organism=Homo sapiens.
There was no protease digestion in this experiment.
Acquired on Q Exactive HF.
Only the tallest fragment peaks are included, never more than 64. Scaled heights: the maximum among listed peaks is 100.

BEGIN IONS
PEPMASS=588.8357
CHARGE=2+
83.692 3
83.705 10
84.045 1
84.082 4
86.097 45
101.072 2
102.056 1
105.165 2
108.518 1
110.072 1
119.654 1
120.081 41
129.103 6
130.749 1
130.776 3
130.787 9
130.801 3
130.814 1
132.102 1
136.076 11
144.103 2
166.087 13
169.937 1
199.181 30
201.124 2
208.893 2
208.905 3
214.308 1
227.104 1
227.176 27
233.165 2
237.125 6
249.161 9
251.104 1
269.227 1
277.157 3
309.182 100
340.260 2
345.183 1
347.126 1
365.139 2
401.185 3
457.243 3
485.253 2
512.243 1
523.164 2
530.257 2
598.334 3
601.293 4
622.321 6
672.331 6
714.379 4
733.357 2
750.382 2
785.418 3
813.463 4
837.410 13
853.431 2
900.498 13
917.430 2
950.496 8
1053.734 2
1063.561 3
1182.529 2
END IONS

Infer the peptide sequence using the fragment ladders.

With m/z 588.8357 and charge 2+, the precursor has a neutral mass of 1175.657 Da.

y series, reading in from the C-terminus, initial value water plus a proton (19.018):
y1 166.087: +147.069 = F
y2 237.125: +71.038 = A
y(n) 622.321: +385.196 = residues left unassigned
y(n) 750.382: +128.061 = Q
y(n) 837.410: +87.028 = S
y(n) 950.496: +113.086 = L/I
Beyond the last y ion, up to the whole peptide (MH+): 226.17 = maybe L/I + L/I

b-ion series, N-terminus onward, starting at 1.007 (a proton):
b2 227.176: +226.169 = maybe L/I + L/I
b3 340.260: +113.084 = L/I

Result: (226.169 Da)LSQ(385.196 Da)AF, incomplete where a mass is shown. I and L are not distinguished.

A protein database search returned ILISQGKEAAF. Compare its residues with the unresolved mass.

IL accounts for the 226.169 gap (calc. 226.168).
GKEA accounts for the 385.196 gap (calc. 385.196).
Its calculated mass is 1175.655 Da, and the precursor gives 1175.657.

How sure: 99%
Labelled peaks:
mz,ion
166.087,y1
237.125,y2
622.321,y6
750.382,y7
837.410,y8
950.496,y9
227.176,b2
340.260,b3
733.357,y7-NH3
199.181,a2
201.124,internal IS
84.045,immonium E-H2O
84.082,immonium K-NH3
86.097,immonium L/I
101.072,immonium Q
102.056,immonium E
120.081,immonium F